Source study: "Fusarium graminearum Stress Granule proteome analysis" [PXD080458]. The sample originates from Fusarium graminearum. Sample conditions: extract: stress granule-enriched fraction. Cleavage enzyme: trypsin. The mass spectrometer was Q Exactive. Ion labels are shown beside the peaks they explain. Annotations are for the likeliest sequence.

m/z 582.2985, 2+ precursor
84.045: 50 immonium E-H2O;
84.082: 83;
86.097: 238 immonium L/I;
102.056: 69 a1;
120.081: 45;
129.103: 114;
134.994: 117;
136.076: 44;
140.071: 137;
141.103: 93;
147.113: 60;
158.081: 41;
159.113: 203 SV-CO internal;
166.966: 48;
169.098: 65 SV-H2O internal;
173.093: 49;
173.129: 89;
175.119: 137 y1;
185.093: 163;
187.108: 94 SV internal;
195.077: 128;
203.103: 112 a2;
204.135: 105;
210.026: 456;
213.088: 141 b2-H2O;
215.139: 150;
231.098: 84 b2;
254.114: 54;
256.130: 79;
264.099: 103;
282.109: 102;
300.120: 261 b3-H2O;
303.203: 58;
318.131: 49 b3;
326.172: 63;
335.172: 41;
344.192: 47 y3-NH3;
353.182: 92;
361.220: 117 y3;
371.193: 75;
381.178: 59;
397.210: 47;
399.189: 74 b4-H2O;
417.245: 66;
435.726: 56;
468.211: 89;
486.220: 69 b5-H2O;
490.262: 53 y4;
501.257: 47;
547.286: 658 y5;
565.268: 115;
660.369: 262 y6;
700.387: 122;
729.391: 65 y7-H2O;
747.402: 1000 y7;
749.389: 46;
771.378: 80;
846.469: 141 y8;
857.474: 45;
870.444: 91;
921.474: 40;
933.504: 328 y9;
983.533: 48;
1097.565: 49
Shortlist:
#1 ETSVSIGESVR - 0.99
Modified residues: none | Precursor mass error: -0.5 ppm | Backbone bonds with an ion: 8 of 10 | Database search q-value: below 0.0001 | Protein: ribose-phosphate diphosphokinase (FUG_LOCUS89529, A0A2H3GYN4) | Protein positions: 44-54 | Protein's organism: Gibberella zeae | Observed mass: 1162.582 Da | Order not shown by the fragments: E1-T2, S9-V10